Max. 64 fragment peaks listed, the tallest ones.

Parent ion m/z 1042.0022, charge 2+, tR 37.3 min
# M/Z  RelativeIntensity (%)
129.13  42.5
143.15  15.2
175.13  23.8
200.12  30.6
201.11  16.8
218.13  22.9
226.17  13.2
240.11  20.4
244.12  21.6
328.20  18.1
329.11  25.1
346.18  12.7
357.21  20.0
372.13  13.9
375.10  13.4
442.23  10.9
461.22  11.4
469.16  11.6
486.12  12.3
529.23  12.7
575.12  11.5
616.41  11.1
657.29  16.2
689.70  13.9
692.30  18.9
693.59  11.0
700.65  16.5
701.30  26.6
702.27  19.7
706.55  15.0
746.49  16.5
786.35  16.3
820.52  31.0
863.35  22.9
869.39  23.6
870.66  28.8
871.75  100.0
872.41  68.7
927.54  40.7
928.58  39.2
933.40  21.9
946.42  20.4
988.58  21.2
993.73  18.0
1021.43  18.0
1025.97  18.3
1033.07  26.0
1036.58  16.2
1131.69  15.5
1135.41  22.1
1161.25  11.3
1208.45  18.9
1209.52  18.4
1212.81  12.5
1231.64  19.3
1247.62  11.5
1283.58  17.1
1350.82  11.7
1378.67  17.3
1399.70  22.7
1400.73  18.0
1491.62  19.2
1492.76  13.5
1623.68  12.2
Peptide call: AKVTEKETTFNELMN[Deamidated]QQA, 95%
Modifications: deamidation on N15
Calculated monoisotopic mass: 2081.9939 Da
Bond coverage: 11 of 17
Fragment annotation: 200.12 = b2, 870.66 = b8-NH3, 1033.07 = parent-H2O++, 329.11 = y3-NH3, 869.39 = b8-H2O, 218.13 = y2, 1135.41 = b10, 988.58 = b9, 1231.64 = b11-H2O, 1491.62 = b13, 328.20 = y3-H2O, 1378.67 = b12, 746.49 = b13++, 786.35 = b7, 657.29 = b6, 372.13 = a4, 1492.76 = b13 13C, 346.18 = y3, 529.23 = b5, 575.12 = y5-NH3, 461.22 = y4

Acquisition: Protease for the digest: trypsin. Acquisition: HCD on Orbitrap Fusion. Fragment tolerance: 0.5 m/z.